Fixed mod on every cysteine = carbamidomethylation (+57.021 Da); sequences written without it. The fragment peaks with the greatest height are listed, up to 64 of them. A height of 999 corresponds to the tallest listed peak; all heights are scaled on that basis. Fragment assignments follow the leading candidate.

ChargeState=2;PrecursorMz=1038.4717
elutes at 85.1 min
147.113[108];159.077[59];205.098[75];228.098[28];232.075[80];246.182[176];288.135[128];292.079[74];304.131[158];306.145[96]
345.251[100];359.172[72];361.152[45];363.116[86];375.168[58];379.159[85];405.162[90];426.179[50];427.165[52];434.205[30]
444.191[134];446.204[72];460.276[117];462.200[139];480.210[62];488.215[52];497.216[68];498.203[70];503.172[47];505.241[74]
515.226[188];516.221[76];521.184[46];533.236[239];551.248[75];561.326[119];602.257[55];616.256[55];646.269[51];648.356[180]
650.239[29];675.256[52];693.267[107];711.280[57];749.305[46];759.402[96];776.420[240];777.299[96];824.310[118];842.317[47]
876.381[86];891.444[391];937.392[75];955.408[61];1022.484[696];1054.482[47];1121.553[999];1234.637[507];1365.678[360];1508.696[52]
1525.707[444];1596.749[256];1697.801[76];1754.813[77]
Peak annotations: 147.113 is y1, 159.077 is int GT, 205.098 is int FG, 232.075 is int AC, 246.182 is y2, 288.135 is int FGT-H2O, 292.079 is int CM, 304.131 is b3-H2O, 306.145 is int FGT, 345.251 is y3, 361.152 is b4-H2O, 363.116 is int ACM, 379.159 is b4, 405.162 is int CMI, 460.276 is y4, 462.200 is b5-H2O, 480.210 is b5, 533.236 is b6-H2O, 551.248 is b6, 561.326 is y5, 648.356 is y6, 693.267 is b7-H2O, 711.280 is b7, 776.420 is y7, 824.310 is b8-H2O, 842.317 is b8, 891.444 is y8, 937.392 is b9-H2O, 955.408 is b9, 1022.484 is y9, 1054.482 is b10, 1121.553 is y10, 1234.637 is y11, 1365.678 is y12, 1508.696 is y13-NH3, 1525.707 is y13, 1596.749 is y14, 1697.801 is y15, 1754.813 is y16
Top candidate: SSFGTACMIVMDQSTDVVK
Confidence: 99%
Molecular formula: C86H142N22O31S3; Theoretical neutral mass: 2074.9373 Da; Mass error: -4.1 ppm; Bonds covered: 16 of 18; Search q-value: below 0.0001; Residues whose order the peaks leave open: S1-F3

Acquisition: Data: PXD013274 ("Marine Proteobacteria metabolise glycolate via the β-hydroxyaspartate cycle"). The sample is from Paracoccus denitrificans PD1222. The proteins underwent trypsin digestion. Which instrument? Q Exactive.